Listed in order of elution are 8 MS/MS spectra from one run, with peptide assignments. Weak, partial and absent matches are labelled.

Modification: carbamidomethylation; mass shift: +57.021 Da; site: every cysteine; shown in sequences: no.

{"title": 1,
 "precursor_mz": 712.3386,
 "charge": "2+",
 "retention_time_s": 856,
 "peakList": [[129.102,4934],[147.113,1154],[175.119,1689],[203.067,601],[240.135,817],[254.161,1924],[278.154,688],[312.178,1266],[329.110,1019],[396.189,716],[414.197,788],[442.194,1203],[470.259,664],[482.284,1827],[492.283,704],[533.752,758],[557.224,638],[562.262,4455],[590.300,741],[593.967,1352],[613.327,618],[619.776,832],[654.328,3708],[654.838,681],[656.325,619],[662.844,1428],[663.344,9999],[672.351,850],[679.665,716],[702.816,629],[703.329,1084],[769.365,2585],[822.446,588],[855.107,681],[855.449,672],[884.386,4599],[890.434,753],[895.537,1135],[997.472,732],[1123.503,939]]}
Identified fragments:
y1: 147.113
y2: 278.154
y7: 890.434
b2: 254.161
y1-H2O: 129.102
b10-H3PO4++: 590.300
prec-H3PO4++: 663.344
prec-H2O++: 703.329
Best match: RPS[Phospho]LPEEEKMK
Match confidence: 90%
Modified residues: phosphorylation on S3; Precursor mass error: +3.4 ppm; Intensity explained: 34%; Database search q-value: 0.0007; Neutral mass: 1422.663 Da

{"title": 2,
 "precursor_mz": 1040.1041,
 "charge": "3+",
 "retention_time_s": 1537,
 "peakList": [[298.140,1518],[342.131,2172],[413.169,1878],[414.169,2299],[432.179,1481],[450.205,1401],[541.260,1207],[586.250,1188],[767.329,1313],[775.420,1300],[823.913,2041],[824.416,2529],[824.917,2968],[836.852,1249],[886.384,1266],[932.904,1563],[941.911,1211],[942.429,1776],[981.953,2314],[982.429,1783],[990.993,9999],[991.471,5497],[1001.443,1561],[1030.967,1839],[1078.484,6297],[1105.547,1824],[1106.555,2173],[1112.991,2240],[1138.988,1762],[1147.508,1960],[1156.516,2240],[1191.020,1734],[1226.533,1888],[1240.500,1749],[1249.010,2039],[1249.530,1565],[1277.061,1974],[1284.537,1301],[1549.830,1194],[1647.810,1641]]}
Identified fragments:
y4: 450.205
y7: 767.329
y12: 1240.500
y16++: 836.852
y17++: 886.384
y21++: 1078.484
y24++: 1249.010
y25++: 1284.537
y22-H3PO4++: 1112.991
y23-H3PO4++: 1156.516
b5-H2O: 432.179
Best match: SSSSTTASSS[Phospho]PSTVVHSAHSEAADSTEMGDK
Match confidence: 85%
Modified residues: phosphorylation on S10; Precursor mass error: +6.0 ppm; Intensity explained: 26%; Neutral mass: 3117.290 Da

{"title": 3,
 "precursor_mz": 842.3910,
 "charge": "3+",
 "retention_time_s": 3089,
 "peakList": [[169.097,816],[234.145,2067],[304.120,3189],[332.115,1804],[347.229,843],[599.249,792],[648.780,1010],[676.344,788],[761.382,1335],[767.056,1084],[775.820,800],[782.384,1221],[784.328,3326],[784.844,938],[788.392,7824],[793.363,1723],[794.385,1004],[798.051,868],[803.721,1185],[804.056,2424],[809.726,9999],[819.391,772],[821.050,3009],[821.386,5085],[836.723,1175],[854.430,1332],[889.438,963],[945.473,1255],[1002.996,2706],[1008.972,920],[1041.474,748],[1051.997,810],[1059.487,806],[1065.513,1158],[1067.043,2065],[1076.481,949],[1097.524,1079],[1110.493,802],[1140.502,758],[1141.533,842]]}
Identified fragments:
y2: 234.145
y3: 347.229
y11++: 676.344
y14++: 854.430
y17-H3PO4++: 1002.996
y18-H3PO4++: 1067.043
b9-H3PO4: 1076.481
prec-H3PO4+++: 809.726
prec-CH4SO+++: 821.050
prec-CH4SO+++ isotope: 821.386
Best match: M[Oxidation]M[Oxidation]KDIS[Phospho]NLEENDETRFILSK
Match confidence: 90%
Modified residues: oxidation on M1, oxidation on M2 and phosphorylation on S6; Precursor mass error: +11.3 ppm; Intensity explained: 40%; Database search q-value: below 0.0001; Neutral mass: 2524.151 Da

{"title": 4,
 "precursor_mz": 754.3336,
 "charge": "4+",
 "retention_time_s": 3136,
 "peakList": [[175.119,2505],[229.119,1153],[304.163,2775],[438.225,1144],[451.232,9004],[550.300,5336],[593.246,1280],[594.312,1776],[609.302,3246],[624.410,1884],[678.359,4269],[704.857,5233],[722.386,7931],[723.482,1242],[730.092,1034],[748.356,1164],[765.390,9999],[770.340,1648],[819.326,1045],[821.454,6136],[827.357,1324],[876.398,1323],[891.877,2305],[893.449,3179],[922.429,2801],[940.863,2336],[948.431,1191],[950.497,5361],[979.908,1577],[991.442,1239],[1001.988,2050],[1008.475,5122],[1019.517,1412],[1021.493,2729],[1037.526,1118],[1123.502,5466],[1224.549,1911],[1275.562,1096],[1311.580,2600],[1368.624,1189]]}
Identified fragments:
y7: 922.429
y8: 1021.493
b10++: 593.246
b14++: 819.326
b16++: 940.863
b14-H3PO4++: 770.340
b15-H3PO4++: 827.357
b16-H3PO4++: 891.877
b17-H3PO4++: 948.431
Best match: SRSLS[Phospho]PGRS[Phospho]PSSYDNEIVMMNHVYK
Match confidence: 20%
Also possible: S[Phospho]RSLS[Phospho]PGRSPSSYDNEIVMMNHVYK 15%; SRSLS[Phospho]PGRSPSS[Phospho]YDNEIVMMNHVYK 10%; SRSLS[Phospho]PGRSPS[Phospho]SYDNEIVMMNHVYK 5%
The fragments leave the site open.
Neutral mass: 3013.305 Da

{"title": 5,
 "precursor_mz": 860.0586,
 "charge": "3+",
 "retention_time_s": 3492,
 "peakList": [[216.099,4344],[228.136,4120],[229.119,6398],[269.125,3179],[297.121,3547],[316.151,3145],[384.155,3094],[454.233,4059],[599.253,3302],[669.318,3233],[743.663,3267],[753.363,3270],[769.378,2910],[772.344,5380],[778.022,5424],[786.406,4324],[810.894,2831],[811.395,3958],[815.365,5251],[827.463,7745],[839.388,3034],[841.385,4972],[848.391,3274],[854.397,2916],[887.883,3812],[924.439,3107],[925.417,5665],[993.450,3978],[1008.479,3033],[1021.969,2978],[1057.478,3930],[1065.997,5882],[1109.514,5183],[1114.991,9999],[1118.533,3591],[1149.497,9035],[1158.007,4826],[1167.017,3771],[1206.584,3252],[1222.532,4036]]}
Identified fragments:
y8: 786.406
y16++: 924.439
b20++: 1065.997
b22++: 1167.017
y2-H2O: 228.136
y2-NH3: 229.119
y3-NH3: 316.151
y8-NH3: 769.378
y15-H3PO4++: 811.395
b4-NH3: 297.121
b5-NH3: 384.155
b7-NH3: 599.253
b9-H2O: 841.385
b16-H2O++: 887.883
b18-NH3++: 993.450
b20-NH3++: 1057.478
b21-NH3++: 1114.991
b22-H2O++: 1158.007
b23-NH3++: 1222.532
SQ internal: 216.099
PLGAD internal: 454.233
Best match: QGGASQSDKT[Phospho]PEELFHPLGADSQV
Match confidence: 55%
Neutral mass: 2577.154 Da

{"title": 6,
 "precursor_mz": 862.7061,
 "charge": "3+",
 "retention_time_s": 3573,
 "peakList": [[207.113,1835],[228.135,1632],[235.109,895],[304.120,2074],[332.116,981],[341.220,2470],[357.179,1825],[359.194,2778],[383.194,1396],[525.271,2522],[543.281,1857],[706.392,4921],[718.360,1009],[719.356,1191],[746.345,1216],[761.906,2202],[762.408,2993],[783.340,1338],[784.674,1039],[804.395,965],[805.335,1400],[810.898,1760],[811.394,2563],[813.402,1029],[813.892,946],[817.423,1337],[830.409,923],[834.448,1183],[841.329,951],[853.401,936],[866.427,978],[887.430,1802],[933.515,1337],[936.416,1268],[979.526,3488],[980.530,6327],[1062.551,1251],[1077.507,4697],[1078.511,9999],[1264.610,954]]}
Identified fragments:
y3: 359.194
y6: 706.392
y7: 834.448
y8: 933.515
y9: 1062.551
y14++: 804.395
y16++: 936.416
b2: 235.109
y7-NH3: 817.423
y16-H3PO4++: 887.430
a2: 207.113
EVQ internal: 357.179
Best match: YAPTTT[Phospho]PS[Phospho]PEDGFEVQPLHPDK
Match confidence: 50%
Also possible: YAPT[Phospho]TTPS[Phospho]PEDGFEVQPLHPDK 25%; YAPTT[Phospho]TPS[Phospho]PEDGFEVQPLHPDK 15%
The fragments leave the site open.
Neutral mass: 2585.096 Da

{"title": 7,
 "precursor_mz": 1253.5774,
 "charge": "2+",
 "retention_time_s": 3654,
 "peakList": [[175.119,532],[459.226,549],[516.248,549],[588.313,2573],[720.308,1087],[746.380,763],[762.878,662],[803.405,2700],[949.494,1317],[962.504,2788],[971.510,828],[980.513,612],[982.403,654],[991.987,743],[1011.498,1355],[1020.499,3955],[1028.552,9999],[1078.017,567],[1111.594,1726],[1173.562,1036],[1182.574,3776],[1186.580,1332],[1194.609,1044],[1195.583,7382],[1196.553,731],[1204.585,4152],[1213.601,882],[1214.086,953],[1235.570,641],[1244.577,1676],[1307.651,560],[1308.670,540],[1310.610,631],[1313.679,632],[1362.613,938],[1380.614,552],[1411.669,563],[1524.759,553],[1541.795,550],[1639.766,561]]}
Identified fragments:
y1: 175.119
y6: 588.313
y8: 746.380
y9: 803.405
y11: 1028.552
y13: 1310.610
y14: 1411.669
y15: 1524.759
y15++: 762.878
y16: 1639.766
y19++: 991.987
y20++: 1020.499
y21++: 1078.017
b7: 720.308
b9: 982.403
y12-H3PO4: 1111.594
y14-H3PO4: 1313.679
y16-H3PO4: 1541.795
y20-H3PO4++: 971.510
y20-H2O++: 1011.498
b13-H3PO4: 1380.614
prec-H3PO4++: 1204.585
prec-H2O++: 1244.577
PVFD internal: 459.226
Best match: GMYDGPVFDLTTT[Phospho]PKGGTPAGSTR
Match confidence: 98%
Modified residues: phosphorylation on T13; Precursor mass error: +6.2 ppm; Intensity explained: 61%; Neutral mass: 2505.140 Da

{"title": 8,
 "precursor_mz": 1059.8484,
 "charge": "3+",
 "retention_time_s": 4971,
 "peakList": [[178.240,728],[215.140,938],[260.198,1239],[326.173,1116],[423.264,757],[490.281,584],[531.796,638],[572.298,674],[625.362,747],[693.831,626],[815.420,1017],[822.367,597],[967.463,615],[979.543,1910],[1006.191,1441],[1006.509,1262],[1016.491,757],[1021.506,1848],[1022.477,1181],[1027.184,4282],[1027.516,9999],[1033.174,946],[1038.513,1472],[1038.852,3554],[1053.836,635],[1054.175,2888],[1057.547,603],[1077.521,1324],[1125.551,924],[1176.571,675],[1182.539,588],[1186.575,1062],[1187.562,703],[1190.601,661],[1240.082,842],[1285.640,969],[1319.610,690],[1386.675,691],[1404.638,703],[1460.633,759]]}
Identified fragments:
y2: 260.198
y3: 423.264
y5: 625.362
y8: 979.543
y8++: 490.281
b2: 215.140
b5: 572.298
b7: 815.420
b9: 1057.547
b10: 1186.575
b11: 1285.640
y9-H3PO4++: 531.796
y11-NH3++: 693.831
y20-H3PO4++: 1190.601
b3-H2O: 326.173
prec-H3PO4+++: 1027.184
prec-CH4SO+++: 1038.513
prec-H2O+++: 1053.836
prec-NH3+++: 1054.175
prec-H3PO4+++ isotope: 1027.516
prec-CH4SO+++ isotope: 1038.852
Best match: ITELDKDLEEVTM[Oxidation]QLQDT[Phospho]PEKTTYIK
Match confidence: 98%
Modified residues: oxidation on M13 and phosphorylation on T18; Precursor mass error: +4.6 ppm; Intensity explained: 68%; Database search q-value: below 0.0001; Neutral mass: 3176.523 Da

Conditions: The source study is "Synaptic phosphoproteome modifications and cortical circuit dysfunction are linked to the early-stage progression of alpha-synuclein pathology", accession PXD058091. Species of origin: Mus musculus. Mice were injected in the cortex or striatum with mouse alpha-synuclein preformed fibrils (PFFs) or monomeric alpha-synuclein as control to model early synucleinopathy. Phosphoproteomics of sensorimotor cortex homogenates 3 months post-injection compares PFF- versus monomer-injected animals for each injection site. The sample: strain: C57; material: sensorimotor cortex homogenate; treatment: alpha-synuclein preformed fibrils; time: 3 months post-injection; extract: phosphopeptide enrichment (PolyMAC). The digest was prepared with trypsin. Spectra from Orbitrap Fusion Lumos, fragmentation method HCD.